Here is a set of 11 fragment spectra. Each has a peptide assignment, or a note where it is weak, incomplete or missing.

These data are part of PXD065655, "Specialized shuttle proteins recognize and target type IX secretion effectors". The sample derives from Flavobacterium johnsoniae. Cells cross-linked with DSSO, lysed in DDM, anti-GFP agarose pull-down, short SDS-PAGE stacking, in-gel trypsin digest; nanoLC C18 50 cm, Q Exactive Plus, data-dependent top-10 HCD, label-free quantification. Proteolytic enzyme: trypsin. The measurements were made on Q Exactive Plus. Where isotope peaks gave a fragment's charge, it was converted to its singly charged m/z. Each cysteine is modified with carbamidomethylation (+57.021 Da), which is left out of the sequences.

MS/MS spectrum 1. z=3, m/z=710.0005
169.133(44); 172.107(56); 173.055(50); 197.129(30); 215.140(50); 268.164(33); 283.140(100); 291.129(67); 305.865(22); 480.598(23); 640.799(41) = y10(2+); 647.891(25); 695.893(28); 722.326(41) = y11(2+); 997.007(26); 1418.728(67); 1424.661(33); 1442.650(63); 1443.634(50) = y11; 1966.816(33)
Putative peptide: SLELNQYYGHSQNNFWK 0.55

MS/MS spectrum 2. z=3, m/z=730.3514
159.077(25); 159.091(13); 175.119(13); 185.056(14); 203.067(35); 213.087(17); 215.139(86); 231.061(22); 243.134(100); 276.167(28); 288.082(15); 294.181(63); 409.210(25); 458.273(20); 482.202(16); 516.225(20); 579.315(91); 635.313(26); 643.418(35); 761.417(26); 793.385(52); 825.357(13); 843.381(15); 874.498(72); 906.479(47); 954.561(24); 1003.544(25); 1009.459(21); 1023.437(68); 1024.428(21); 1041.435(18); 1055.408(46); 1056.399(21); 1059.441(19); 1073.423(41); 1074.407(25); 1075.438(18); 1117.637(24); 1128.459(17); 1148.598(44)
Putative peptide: no confident match

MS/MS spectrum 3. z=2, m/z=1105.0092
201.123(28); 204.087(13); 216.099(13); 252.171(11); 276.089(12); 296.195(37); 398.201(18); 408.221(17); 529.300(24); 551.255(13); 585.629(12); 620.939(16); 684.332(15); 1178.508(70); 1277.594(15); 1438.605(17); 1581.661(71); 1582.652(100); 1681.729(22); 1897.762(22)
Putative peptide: no reliable match

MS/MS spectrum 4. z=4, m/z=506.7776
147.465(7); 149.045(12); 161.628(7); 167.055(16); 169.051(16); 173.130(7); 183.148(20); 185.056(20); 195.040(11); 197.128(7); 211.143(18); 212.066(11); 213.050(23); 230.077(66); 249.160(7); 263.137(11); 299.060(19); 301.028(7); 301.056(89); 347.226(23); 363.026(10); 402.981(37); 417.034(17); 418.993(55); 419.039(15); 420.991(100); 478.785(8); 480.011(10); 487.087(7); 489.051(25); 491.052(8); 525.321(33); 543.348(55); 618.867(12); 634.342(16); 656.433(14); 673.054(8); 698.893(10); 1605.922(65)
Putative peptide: unidentified

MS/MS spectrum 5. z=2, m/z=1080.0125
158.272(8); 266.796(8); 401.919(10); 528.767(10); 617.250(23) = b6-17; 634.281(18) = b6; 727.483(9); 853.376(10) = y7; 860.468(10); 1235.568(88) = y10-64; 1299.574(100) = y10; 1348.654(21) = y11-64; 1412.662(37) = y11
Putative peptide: FLSDNGILPWYIEDM(+15.99)MAK 0.30 or FLSDNGILPWYIEDMM(+15.99)AK 0.30

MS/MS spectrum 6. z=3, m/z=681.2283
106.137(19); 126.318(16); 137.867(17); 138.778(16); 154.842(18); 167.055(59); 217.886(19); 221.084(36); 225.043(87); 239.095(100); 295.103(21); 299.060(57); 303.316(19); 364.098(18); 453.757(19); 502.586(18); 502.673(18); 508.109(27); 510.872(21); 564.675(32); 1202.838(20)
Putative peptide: unassigned

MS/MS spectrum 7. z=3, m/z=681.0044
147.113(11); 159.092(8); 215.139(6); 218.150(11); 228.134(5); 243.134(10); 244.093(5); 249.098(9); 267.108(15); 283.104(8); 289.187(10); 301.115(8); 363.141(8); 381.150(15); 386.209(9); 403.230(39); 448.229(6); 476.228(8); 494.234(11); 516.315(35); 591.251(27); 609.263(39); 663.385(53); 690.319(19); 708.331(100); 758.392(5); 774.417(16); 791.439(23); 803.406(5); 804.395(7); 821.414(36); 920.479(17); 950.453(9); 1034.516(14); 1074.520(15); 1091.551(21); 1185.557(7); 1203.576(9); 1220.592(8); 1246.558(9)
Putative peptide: unknown

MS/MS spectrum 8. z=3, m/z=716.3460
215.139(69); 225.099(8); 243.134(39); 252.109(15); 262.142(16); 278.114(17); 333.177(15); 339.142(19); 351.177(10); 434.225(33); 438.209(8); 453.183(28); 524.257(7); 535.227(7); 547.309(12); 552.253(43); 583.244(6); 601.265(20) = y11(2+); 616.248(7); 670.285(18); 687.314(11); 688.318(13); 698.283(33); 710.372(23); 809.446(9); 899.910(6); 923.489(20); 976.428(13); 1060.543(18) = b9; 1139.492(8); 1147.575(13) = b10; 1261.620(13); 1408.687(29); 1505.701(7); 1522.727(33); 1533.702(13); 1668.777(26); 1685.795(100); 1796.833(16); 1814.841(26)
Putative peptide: DQFLLSKNNSGVFAGDCFK 0.50

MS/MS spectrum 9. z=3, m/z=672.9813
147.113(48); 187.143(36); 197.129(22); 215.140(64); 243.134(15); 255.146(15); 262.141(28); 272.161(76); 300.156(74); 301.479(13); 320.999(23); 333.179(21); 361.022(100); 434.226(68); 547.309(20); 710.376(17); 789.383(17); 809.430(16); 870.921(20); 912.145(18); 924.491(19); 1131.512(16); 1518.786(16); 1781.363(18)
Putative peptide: no confident match

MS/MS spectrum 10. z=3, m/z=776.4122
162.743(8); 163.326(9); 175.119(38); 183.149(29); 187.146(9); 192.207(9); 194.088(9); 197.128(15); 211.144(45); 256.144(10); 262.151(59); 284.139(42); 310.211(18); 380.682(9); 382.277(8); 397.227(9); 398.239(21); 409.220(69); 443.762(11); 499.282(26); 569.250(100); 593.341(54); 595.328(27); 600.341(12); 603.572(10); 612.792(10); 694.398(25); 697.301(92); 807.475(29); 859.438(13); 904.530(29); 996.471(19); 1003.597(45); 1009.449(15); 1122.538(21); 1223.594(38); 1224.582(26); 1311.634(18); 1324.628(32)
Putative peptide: no peptide assigned

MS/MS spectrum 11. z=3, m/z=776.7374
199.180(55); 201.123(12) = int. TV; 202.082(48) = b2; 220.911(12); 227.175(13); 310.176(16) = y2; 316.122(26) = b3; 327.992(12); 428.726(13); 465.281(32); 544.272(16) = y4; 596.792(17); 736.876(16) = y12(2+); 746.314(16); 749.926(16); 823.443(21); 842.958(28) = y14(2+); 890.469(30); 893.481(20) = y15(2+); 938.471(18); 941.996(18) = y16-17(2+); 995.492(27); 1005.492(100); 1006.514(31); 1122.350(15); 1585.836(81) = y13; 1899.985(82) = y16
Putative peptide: SNNLNTVIFQIRPTADAYYK 0.90
Modifications: none | Explained intensity: 46%